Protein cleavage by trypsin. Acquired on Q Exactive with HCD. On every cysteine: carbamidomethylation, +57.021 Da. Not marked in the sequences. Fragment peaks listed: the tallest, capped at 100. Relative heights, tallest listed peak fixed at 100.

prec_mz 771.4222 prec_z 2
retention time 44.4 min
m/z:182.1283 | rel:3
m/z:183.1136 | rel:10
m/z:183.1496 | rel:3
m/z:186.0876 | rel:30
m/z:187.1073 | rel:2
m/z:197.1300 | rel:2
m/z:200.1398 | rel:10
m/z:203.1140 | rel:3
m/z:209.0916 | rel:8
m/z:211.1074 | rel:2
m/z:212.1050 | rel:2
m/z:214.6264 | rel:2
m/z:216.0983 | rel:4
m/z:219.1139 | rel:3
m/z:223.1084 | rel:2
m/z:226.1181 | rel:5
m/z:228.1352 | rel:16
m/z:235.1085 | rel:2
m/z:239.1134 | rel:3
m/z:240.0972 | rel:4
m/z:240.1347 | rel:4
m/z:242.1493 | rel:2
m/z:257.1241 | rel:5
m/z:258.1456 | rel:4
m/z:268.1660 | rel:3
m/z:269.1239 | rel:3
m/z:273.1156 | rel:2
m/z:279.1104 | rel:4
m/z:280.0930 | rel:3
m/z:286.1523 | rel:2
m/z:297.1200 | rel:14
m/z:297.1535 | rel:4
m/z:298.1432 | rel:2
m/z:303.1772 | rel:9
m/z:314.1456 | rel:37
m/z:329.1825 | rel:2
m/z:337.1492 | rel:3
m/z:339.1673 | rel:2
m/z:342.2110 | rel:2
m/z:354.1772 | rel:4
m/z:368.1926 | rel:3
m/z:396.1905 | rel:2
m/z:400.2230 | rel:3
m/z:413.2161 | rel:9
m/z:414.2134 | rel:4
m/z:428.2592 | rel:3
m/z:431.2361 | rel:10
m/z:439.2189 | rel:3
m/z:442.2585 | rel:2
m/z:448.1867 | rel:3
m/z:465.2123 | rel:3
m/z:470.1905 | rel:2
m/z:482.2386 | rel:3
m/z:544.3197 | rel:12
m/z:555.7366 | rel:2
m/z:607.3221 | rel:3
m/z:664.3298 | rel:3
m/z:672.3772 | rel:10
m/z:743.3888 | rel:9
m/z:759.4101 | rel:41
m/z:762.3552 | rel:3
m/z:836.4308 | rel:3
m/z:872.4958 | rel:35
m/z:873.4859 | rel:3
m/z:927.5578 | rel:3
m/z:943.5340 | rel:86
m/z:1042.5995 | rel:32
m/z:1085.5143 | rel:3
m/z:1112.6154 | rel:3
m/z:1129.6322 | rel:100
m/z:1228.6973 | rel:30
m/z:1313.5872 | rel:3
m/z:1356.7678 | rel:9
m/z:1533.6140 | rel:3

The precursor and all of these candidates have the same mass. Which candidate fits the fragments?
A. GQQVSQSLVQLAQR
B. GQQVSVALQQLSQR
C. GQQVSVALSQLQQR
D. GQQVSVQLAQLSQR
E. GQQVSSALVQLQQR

C - GQQVSVALSQLQQR.

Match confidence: 0.99
Assigned peaks: 1129.6322 y10+; 943.5340 y8+; 759.4101 y6+; 314.1456 b3+; 872.4958 y7+; 1042.5995 y9+; 186.0876 b2+; 1228.6973 y11+; 228.1352 internal QV; 297.1200 b3-NH3+; 544.3197 y4+; 200.1398 internal QV-CO; 431.2361 y3+; 672.3772 y5+; 303.1772 y2+; 1356.7678 y12+; 413.2161 b4+; 257.1241 internal QQ; 216.0983 internal SQ; 258.1456 internal SVA; 240.1347 internal SVA-H2O; 414.2134 y3-NH3+; 1112.6154 y10-NH3+; 482.2386 b5-H2O+; 286.1523 a3+; 396.1905 b4-NH3+; 329.1825 internal LSQ; 242.1493 internal QL; 187.1073 internal VS